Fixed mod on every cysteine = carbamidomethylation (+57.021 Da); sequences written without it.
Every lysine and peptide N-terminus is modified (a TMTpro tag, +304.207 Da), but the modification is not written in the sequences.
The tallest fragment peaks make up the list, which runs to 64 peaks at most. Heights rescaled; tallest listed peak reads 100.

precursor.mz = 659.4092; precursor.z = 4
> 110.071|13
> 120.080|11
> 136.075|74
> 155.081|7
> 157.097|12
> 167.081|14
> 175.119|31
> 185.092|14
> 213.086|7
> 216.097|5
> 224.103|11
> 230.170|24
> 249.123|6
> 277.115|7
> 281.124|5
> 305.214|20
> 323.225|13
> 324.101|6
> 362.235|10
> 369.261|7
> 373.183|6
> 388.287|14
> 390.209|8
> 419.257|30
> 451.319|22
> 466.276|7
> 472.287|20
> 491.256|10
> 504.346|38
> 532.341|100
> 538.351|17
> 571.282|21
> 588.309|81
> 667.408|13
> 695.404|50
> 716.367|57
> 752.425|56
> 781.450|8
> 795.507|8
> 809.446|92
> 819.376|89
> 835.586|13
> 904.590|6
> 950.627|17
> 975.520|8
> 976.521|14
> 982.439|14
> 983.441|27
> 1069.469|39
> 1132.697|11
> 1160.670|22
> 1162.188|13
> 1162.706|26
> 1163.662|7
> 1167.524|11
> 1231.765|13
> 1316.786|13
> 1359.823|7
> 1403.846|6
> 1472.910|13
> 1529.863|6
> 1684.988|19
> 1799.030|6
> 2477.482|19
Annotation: 175.119: y1 +R, 472.287: y4 +PSI, 904.590: y5 +K, 1132.697: y7 +EV, 1231.765: y8 +V, 1359.823: y9 +Q, 1472.910: y10 +L, 1684.988: y12 +PD, 1799.030: y13 +N, 369.261: b1++ +K, 950.627: b3 +VN, 1162.706: b5 +PD, 1403.846: b7 +LQ, 305.214: whole tag
Candidate peptides:
- KVNPDLQVEVKPSIR | 0.90
Mods: only the fixed ones; Elemental formula: C100[13C]21H207N25[15N]6O32; Matched intensity: 15%; Cleavages seen: 10 of 14; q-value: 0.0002; Species: Mus musculus; Observed mass: 2633.608 Da

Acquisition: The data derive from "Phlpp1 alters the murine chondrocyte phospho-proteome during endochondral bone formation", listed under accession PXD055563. Organism(s): Mus musculus. The sample: material: chondrocytes; extract: total protein (unenriched); fraction: 02. Proteins were digested with trypsin. Instrument for these spectra: Orbitrap Fusion Lumos.